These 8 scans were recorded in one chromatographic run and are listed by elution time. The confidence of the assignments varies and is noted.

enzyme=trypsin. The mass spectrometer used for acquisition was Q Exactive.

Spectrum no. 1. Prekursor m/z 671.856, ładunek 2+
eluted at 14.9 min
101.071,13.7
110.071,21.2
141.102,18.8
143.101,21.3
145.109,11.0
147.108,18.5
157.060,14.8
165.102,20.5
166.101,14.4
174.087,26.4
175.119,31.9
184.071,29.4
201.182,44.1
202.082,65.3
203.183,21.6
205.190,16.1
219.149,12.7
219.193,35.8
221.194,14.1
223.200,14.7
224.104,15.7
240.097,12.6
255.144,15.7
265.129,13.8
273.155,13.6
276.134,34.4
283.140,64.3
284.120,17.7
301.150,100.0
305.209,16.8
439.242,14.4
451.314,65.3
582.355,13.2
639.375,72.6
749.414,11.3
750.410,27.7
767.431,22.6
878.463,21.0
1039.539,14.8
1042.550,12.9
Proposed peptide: NSVFQQGMK(itraq8)
Match probability: 0.99
Residues the ladder does not order: N1-S2, F4-Q5
Peaks accounted for:
101.071,13.7 [imm(Q)]
110.071,21.2 [n/a]
141.102,18.8 [n/a]
143.101,21.3 [n/a]
145.109,11.0 [n/a]
147.108,18.5 [n/a]
157.060,14.8 [n/a]
165.102,20.5 [n/a]
166.101,14.4 [n/a]
174.087,26.4 [a2]
175.119,31.9 [n/a]
184.071,29.4 [b2-H2O]
201.182,44.1 [n/a]
202.082,65.3 [b2]
203.183,21.6 [n/a]
205.190,16.1 [n/a]
219.149,12.7 [n/a]
219.193,35.8 [n/a]
221.194,14.1 [n/a]
223.200,14.7 [n/a]
224.104,15.7 [n/a]
240.097,12.6 [n/a]
255.144,15.7 [n/a]
265.129,13.8 [n/a]
273.155,13.6 [a3]
276.134,34.4 [internal-FQ]
283.140,64.3 [b3-H2O]
284.120,17.7 [b3-NH3]
301.150,100.0 [b3]
305.209,16.8 [whole tag]
439.242,14.4 [n/a]
451.314,65.3 [y1]
582.355,13.2 [y2]
639.375,72.6 [y3]
749.414,11.3 [n/a]
750.410,27.7 [y4-NH3]
767.431,22.6 [y4]
878.463,21.0 [y5-NH3]
1039.539,14.8 [n/a]
1042.550,12.9 [y6]

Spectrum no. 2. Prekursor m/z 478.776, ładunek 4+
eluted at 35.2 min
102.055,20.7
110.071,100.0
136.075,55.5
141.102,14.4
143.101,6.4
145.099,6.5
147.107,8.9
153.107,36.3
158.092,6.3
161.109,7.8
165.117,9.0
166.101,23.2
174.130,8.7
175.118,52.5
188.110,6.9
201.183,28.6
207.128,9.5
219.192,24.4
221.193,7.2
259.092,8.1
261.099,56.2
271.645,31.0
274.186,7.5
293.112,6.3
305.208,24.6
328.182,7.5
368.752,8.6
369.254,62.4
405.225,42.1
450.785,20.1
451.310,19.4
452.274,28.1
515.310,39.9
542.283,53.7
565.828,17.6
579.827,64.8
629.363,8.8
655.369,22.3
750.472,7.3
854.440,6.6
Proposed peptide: unassigned

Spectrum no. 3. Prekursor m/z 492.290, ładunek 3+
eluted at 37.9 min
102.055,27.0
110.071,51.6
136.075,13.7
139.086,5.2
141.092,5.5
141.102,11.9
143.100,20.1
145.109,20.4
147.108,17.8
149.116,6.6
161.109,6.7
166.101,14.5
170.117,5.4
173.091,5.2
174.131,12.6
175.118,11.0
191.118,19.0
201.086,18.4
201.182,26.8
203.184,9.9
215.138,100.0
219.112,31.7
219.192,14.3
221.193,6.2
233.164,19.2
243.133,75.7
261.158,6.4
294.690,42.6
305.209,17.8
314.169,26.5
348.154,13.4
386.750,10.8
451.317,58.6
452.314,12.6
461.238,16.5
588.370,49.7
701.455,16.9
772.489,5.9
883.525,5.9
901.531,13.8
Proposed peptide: (itraq8)-EHEALHK(itraq8) selected as M+3
Match probability: 0.99
Residues the ladder does not order: E1-H2
Peaks accounted for:
102.055,27.0 [imm(E)]
110.071,51.6 [imm(H)]
136.075,13.7 [n/a]
139.086,5.2 [n/a]
141.092,5.5 [n/a]
141.102,11.9 [n/a]
143.100,20.1 [n/a]
145.109,20.4 [n/a]
147.108,17.8 [n/a]
149.116,6.6 [n/a]
161.109,6.7 [n/a]
166.101,14.5 [n/a]
170.117,5.4 [n/a]
173.091,5.2 [n/a]
174.131,12.6 [n/a]
175.118,11.0 [n/a]
191.118,19.0 [n/a]
201.086,18.4 [n/a]
201.182,26.8 [n/a]
203.184,9.9 [n/a]
215.138,100.0 [n/a]
219.112,31.7 [n/a]
219.192,14.3 [n/a]
221.193,6.2 [n/a]
233.164,19.2 [n/a]
243.133,75.7 [n/a]
261.158,6.4 [n/a]
294.690,42.6 [y2++]
305.209,17.8 [whole tag]
314.169,26.5 [internal-EAL]
348.154,13.4 [n/a]
386.750,10.8 [y4++]
451.317,58.6 [y1]
452.314,12.6 [n/a]
461.238,16.5 [n/a]
588.370,49.7 [y2]
701.455,16.9 [y3]
772.489,5.9 [y4]
883.525,5.9 [y5-H2O]
901.531,13.8 [y5]

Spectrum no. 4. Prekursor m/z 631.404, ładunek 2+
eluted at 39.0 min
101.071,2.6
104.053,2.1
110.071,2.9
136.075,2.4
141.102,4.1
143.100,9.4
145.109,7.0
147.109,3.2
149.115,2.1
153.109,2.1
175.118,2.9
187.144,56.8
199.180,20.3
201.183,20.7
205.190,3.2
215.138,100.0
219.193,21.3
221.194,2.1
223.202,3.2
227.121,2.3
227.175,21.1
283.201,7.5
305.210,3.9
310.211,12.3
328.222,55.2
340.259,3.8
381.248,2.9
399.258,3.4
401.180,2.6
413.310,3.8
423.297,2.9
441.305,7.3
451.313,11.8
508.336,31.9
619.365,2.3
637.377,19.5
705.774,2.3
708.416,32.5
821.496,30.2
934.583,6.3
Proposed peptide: LTLILQEK(itraq8)
Match probability: 0.95
Residues the ladder does not order: L1-T2, Q6-E7
Peaks accounted for:
101.071,2.6 [imm(Q)]
104.053,2.1 [n/a]
110.071,2.9 [n/a]
136.075,2.4 [n/a]
141.102,4.1 [n/a]
143.100,9.4 [n/a]
145.109,7.0 [n/a]
147.109,3.2 [n/a]
149.115,2.1 [n/a]
153.109,2.1 [n/a]
175.118,2.9 [n/a]
187.144,56.8 [a2]
199.180,20.3 [internal-LI-CO]
201.183,20.7 [n/a]
205.190,3.2 [n/a]
215.138,100.0 [b2]
219.193,21.3 [n/a]
221.194,2.1 [n/a]
223.202,3.2 [n/a]
227.121,2.3 [n/a]
227.175,21.1 [internal-LI]
283.201,7.5 [n/a]
305.210,3.9 [whole tag]
310.211,12.3 [b3-H2O]
328.222,55.2 [b3]
340.259,3.8 [internal-LIL]
381.248,2.9 [n/a]
399.258,3.4 [n/a]
401.180,2.6 [n/a]
413.310,3.8 [a4]
423.297,2.9 [b4-H2O]
441.305,7.3 [b4]
451.313,11.8 [y1]
508.336,31.9 [n/a]
619.365,2.3 [n/a]
637.377,19.5 [n/a]
705.774,2.3 [n/a]
708.416,32.5 [y3]
821.496,30.2 [y4]
934.583,6.3 [y5]

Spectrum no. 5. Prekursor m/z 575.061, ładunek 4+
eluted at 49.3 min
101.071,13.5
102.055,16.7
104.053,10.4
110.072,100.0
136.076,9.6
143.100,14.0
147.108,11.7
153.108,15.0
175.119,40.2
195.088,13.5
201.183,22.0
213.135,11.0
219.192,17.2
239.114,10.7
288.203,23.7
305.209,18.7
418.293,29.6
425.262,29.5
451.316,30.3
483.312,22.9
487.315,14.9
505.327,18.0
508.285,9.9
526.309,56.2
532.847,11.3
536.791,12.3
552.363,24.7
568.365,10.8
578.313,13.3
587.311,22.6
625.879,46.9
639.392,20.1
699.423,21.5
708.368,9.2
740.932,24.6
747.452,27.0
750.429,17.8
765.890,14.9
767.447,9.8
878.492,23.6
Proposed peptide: no reliable match

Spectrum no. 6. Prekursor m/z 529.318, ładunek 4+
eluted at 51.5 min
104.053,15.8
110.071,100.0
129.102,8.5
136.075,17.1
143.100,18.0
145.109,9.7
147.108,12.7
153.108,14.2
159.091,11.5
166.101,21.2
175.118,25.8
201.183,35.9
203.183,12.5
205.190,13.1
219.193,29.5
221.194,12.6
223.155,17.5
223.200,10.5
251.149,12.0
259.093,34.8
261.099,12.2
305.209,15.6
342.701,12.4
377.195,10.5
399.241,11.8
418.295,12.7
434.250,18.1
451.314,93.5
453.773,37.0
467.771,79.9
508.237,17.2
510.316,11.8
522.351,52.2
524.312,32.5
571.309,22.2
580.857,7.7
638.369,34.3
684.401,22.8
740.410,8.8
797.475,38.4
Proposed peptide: no reliable match

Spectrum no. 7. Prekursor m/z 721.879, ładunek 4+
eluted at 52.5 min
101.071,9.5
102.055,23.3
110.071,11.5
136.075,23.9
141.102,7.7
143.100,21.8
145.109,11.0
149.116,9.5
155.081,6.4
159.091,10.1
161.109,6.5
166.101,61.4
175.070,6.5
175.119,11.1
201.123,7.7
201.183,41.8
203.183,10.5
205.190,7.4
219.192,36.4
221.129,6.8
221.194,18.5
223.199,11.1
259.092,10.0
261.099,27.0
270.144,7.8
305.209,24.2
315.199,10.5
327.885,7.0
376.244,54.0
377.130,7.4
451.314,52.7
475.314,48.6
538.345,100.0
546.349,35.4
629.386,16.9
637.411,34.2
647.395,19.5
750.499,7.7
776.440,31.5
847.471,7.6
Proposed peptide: (itraq8)-AVATEANN(deam)STFFSISSSDLVSK(itraq8)
Match probability: 0.50
Other contenders: (itraq8)-AVATEAN(deam)NSTFFSISSSDLVSK(itraq8), 0.40
Peaks accounted for under the best match:
101.071,9.5 [n/a]
102.055,23.3 [imm(E)]
110.071,11.5 [n/a]
136.075,23.9 [n/a]
141.102,7.7 [n/a]
143.100,21.8 [n/a]
145.109,11.0 [n/a]
149.116,9.5 [n/a]
155.081,6.4 [n/a]
159.091,10.1 [n/a]
161.109,6.5 [n/a]
166.101,61.4 [n/a]
175.070,6.5 [internal-SS]
175.119,11.1 [n/a]
201.123,7.7 [internal-SI]
201.183,41.8 [n/a]
203.183,10.5 [n/a]
205.190,7.4 [n/a]
219.192,36.4 [n/a]
221.129,6.8 [n/a]
221.194,18.5 [n/a]
223.199,11.1 [n/a]
259.092,10.0 [n/a]
261.099,27.0 [n/a]
270.144,7.8 [n/a]
305.209,24.2 [whole tag]
315.199,10.5 [n/a]
327.885,7.0 [n/a]
376.244,54.0 [b1]
377.130,7.4 [n/a]
451.314,52.7 [y1]
475.314,48.6 [b2]
538.345,100.0 [y2]
546.349,35.4 [b3]
629.386,16.9 [b4-H2O]
637.411,34.2 [y3]
647.395,19.5 [b4]
750.499,7.7 [y4]
776.440,31.5 [b5]
847.471,7.6 [b6]

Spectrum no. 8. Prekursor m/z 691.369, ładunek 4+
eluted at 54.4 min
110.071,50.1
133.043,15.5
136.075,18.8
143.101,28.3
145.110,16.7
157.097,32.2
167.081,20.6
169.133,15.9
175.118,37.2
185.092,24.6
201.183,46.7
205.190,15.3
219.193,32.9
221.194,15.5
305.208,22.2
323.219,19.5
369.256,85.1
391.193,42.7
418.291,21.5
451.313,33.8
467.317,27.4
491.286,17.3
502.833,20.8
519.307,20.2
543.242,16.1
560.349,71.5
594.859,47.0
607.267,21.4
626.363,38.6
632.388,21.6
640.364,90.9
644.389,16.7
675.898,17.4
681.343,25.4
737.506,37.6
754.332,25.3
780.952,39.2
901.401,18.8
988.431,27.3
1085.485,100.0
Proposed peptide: (itraq8)-K(itraq8)PVADC(cam)VISIPSFFTDAER selected as M+2
Match probability: 0.45
Other contenders: anything else, 0.55
Peaks accounted for:
110.071,50.1 [n/a]
133.043,15.5 [imm(C(cam))]
136.075,18.8 [n/a]
143.101,28.3 [n/a]
145.110,16.7 [n/a]
157.097,32.2 [n/a]
167.081,20.6 [n/a]
169.133,15.9 [n/a]
175.118,37.2 [y1]
185.092,24.6 [n/a]
201.183,46.7 [n/a]
205.190,15.3 [n/a]
219.193,32.9 [n/a]
221.194,15.5 [n/a]
305.208,22.2 [whole tag]
323.219,19.5 [n/a]
369.256,85.1 [b1++]
391.193,42.7 [n/a]
418.291,21.5 [n/a]
451.313,33.8 [n/a]
467.317,27.4 [b3++]
491.286,17.3 [n/a]
502.833,20.8 [b4++]
519.307,20.2 [n/a]
543.242,16.1 [n/a]
560.349,71.5 [b5++]
594.859,47.0 [n/a]
607.267,21.4 [n/a]
626.363,38.6 [n/a]
632.388,21.6 [n/a]
640.364,90.9 [b6++]
644.389,16.7 [n/a]
675.898,17.4 [n/a]
681.343,25.4 [n/a]
737.506,37.6 [b1]
754.332,25.3 [n/a]
780.952,39.2 [b9-H2O++]
901.401,18.8 [n/a]
988.431,27.3 [n/a]
1085.485,100.0 [n/a]